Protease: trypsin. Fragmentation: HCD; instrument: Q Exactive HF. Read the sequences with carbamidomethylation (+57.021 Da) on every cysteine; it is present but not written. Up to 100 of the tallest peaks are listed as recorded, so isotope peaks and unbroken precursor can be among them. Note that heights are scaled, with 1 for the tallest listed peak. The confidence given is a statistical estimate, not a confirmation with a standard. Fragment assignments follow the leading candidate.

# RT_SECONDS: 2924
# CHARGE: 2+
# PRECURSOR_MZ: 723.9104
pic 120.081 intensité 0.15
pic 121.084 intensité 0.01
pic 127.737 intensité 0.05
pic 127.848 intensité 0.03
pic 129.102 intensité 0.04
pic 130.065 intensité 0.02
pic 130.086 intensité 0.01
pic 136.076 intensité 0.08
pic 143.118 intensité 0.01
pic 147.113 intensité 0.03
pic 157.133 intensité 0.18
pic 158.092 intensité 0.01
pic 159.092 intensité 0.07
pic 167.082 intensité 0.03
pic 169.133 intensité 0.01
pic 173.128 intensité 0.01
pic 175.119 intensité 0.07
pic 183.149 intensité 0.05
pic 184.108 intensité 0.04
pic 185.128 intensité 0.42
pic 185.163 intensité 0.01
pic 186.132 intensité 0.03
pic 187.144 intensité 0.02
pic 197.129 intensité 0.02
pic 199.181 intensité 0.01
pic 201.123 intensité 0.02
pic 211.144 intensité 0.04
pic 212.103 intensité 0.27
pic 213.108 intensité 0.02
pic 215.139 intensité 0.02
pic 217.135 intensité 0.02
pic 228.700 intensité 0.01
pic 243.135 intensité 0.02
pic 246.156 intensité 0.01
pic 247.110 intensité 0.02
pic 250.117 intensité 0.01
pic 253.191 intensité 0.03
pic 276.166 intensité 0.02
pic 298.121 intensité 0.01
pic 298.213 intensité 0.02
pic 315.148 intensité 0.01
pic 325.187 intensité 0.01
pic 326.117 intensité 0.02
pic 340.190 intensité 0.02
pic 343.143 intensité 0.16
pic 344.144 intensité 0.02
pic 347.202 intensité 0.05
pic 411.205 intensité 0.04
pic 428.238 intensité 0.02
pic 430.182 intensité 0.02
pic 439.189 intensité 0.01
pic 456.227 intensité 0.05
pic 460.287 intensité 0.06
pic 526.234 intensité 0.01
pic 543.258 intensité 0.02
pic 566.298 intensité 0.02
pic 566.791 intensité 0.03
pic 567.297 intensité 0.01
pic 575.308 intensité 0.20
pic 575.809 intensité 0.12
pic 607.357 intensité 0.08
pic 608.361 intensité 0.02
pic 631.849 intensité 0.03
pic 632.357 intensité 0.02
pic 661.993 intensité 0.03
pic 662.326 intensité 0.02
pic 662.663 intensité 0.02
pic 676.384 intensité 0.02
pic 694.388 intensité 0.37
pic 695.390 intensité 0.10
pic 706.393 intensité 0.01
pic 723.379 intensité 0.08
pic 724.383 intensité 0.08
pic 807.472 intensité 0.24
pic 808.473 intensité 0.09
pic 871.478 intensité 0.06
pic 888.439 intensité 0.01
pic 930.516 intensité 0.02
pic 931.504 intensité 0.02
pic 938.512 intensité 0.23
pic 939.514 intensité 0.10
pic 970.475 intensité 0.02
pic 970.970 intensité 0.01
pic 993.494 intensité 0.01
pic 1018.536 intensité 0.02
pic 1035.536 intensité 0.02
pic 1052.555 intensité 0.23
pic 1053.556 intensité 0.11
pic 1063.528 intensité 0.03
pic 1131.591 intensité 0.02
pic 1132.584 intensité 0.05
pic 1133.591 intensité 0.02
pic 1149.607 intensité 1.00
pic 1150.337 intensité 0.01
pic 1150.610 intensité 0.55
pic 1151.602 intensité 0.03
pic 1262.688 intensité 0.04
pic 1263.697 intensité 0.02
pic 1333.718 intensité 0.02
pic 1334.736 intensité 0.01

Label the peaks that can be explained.
175.12: y1 +R; 276.17: y2 +T; 347.20: y3 +A; 460.29: y4 +L; 607.36: y5 +F; 694.39: y6 +S; 807.47: y7 +L; 938.51: y8 +M; 1052.56: y9 +N; 1149.61: y10 +P; 575.31: y10(2+); 1262.69: y11 +I; 631.85: y11(2+); 1333.72: y12 +A; 185.13: b2 +IA; 298.21: b3 +I; 158.09: y1-NH3; 1035.54: y9-NH3; 1131.59: y10-H2O; 1132.58: y10-NH3; 566.30: y10-H2O(2+); 566.79: y10-NH3(2+); 157.13: a2; 173.13: internal-LS-CO; 183.15: internal-IP-CO; 184.11: internal-PN-CO; 201.12: internal-LS; 211.14: internal-IP; 212.10: internal-PN; 325.19: internal-IPN; 343.14: internal-PNM; 456.23: internal-IPNM; 543.26: internal-PNMLS; 120.08: imm. F; 121.08: imm. F M+1; 186.13: b2 M+1; 213.11: internal-PN M+1; 344.14: internal-PNM M+1; 567.30: y10-NH3(2+) M+1; 575.81: y10(2+) M+1; 608.36: y5 M+1; 695.39: y6 M+1; 808.47: y7 M+1; 939.51: y8 M+1; 1053.56: y9 M+1; 1133.59: y10-NH3 M+1; 1150.61: y10 M+1; 1263.70: y11 M+1

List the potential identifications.
IAIPNMLSFLATR (prob. 99%)

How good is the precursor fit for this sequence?
Computed m/z 723.9105, giving -0.1 ppm error.

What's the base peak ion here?
Ion: y10. m/z: 1149.607. Corresponds to the last 10 residues (PNMLSFLATR), charge 1+.

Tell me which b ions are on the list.
b2 and b3.

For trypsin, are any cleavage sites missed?
There are none.